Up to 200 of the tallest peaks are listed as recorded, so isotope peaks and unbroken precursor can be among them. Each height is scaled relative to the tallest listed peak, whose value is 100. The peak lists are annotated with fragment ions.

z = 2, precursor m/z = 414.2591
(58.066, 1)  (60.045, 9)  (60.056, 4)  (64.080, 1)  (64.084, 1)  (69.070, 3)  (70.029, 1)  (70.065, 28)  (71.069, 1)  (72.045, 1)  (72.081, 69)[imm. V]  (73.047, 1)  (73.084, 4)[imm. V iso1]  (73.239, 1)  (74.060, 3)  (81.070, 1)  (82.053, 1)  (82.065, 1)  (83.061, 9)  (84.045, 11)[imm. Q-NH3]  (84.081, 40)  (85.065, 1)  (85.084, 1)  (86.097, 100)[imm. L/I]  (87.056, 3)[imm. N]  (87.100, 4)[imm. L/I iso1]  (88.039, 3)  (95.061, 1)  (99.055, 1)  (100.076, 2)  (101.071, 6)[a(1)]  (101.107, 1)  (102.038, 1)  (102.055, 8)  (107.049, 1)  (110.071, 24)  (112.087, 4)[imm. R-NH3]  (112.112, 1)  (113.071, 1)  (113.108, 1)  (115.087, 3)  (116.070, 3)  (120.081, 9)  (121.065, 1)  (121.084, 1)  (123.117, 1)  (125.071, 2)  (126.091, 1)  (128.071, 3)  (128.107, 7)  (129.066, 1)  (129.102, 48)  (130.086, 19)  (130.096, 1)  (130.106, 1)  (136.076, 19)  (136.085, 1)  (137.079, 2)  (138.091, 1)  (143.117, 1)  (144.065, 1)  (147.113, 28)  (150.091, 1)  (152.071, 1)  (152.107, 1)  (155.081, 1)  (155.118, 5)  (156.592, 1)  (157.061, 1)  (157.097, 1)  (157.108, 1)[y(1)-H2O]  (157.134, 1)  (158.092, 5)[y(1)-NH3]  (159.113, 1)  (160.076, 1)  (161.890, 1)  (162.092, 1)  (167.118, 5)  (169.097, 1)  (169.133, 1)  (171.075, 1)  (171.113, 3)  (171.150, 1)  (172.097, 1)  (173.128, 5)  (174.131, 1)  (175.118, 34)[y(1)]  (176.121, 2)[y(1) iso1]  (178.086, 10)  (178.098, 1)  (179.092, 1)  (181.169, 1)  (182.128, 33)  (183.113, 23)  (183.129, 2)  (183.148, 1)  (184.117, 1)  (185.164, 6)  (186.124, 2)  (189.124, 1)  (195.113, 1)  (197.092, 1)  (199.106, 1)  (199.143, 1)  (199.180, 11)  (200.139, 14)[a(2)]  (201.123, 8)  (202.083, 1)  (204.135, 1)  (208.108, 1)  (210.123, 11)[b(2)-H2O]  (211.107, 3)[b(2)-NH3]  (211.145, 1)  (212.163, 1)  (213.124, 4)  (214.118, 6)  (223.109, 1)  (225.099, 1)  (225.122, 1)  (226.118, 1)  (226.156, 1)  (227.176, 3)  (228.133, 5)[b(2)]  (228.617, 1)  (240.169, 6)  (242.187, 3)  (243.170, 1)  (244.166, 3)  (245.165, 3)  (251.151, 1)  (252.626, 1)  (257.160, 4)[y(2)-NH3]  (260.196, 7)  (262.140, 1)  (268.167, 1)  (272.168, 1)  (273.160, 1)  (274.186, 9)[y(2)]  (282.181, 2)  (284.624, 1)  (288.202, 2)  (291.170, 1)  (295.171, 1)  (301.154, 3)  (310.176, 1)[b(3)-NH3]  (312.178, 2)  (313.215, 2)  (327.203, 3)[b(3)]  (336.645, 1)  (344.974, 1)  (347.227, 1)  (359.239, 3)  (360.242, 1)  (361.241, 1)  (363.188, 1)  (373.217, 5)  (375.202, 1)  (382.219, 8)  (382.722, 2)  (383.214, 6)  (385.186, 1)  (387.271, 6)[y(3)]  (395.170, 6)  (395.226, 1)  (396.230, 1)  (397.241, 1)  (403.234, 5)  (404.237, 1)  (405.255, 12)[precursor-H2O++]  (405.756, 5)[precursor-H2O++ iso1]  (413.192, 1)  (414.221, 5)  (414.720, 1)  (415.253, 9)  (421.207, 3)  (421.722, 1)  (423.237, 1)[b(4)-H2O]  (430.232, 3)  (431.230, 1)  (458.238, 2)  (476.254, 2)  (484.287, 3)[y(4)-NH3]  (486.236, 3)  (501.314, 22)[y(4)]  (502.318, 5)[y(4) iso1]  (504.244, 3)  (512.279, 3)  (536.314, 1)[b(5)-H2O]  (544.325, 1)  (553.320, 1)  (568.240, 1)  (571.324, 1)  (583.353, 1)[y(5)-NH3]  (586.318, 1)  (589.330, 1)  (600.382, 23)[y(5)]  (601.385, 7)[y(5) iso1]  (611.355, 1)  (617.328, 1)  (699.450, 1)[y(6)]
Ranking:
* QVVNIVR [very high, 98%]
Theoretical neutral mass: 826.5025 Da
Precursor error: +1.4 ppm
Bond coverage: 6 of 6
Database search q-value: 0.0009
Source protein: Arrestin-related trafficking adapter 3 (ALY2, P47029)
Position in protein: 335-341
Species: Saccharomyces cerevisiae
Precursor neutral mass: 826.504 Da
Residues whose order the peaks leave open: none

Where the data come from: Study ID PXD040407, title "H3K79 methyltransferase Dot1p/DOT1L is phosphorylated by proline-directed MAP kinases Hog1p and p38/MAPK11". Sample origin: Saccharomyces cerevisiae. Conditions of this sample: material: purified Dot1p protein (gel band). The proteins underwent trypsin digestion. The peptides were measured on Q Exactive HF.